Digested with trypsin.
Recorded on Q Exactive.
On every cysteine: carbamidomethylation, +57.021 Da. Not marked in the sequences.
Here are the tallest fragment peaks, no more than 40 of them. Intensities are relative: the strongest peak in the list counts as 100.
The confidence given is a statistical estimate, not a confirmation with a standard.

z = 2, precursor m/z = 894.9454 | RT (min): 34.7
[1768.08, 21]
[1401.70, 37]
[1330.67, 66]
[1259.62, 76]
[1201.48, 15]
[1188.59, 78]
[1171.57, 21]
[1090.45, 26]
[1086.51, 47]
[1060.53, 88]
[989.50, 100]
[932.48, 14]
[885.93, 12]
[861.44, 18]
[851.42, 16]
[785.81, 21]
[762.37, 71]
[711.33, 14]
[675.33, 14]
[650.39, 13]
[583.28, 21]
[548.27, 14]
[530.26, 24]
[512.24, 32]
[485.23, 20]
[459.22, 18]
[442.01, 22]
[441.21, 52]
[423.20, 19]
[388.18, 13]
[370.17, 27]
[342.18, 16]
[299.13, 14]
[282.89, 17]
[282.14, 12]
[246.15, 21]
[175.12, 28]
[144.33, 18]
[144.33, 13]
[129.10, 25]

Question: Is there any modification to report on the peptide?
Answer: No modifications to list.

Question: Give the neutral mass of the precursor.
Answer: 1787.876 Da; that is (m/z − 1.00728) times 2.

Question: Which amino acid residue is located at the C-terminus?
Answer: Arginine, written R.

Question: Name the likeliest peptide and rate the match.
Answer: ASGTAAAAQAGAVSSGGVEAR (99%)

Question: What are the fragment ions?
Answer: y11 (989.50) | y12 (1060.53) | y13 (1188.59) | y14 (1259.62) | y8 (762.37) | y15 (1330.67) | b6-H2O (441.21) | y16 (1401.70) | b7-H2O (512.24) | y1 (175.12) | b5-H2O (370.17) | b7 (530.26) | y13-NH3 (1171.57) | y2 (246.15) | b8-H2O (583.28) | y9 (861.44) | b6 (459.22) | int. AAAQ (342.18) | y10 (932.48) | b9-H2O (711.33) | y7 (675.33) | b4-H2O (299.13) | b5 (388.18) | p-H2O^2 (885.93)